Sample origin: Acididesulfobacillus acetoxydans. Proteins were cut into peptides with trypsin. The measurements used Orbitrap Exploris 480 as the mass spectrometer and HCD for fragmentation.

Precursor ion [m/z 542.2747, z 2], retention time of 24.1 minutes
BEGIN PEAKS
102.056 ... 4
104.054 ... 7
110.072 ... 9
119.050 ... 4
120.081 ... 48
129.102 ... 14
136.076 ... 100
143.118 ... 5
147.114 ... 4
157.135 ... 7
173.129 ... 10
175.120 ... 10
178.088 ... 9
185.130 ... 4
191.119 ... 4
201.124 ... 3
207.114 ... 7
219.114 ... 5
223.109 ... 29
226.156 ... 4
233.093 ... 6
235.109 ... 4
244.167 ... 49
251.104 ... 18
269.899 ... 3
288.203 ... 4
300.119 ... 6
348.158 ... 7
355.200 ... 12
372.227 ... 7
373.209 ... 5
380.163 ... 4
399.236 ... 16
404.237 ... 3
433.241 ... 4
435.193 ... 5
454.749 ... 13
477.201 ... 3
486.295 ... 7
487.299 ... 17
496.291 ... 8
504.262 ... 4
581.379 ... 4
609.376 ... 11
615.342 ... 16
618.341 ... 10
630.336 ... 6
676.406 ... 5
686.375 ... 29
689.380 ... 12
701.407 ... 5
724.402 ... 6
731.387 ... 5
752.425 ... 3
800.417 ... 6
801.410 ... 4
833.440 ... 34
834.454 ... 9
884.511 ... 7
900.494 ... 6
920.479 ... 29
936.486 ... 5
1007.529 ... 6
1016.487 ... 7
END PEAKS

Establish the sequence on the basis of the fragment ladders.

The precursor, m/z 542.2747 with charge state 2+, has neutral mass 1082.535 Da.

y ladder from the C-terminus, baseline water + proton = 19.018:
y1 147.114: +128.096 = K
y2 244.167: +97.053 = P
y3 373.209: +129.042 = E
y4 486.295: +113.086 = L/I
y5 615.342: +129.047 = E
y6 686.375: +71.033 = A
y7 833.440: +147.065 = F
y8 920.479: +87.039 = S
MH+ minus the last y ion: 163.06 = Y

The matching sequence is YSFAEIEPK, which has a calculated mass of 1082.528 Da. The mass differences alone cannot distinguish L from I.

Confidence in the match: 99%
Assignments: 136.08 = immonium Y | 244.17 = y2+ | 120.08 = immonium F | 833.44 = y7+ | 686.38 = y6+ | 223.11 = a2+ | 920.48 = y8+ | 251.10 = b2+ | 615.34 = y5+ | 129.10 = y1-H2O+ | 355.20 = y3-H2O+ | 207.11 = internal SF-CO | 486.30 = y4+ | 348.16 = internal FAE | 233.09 = b2-H2O+ | 219.11 = internal FA | 435.19 = internal SFAE | 373.21 = y3+ | 147.11 = y1+ | 235.11 = internal SF | 102.06 = immonium E | 226.16 = y2-H2O+ | 380.16 = b3-H2O+ | 191.12 = internal FA-CO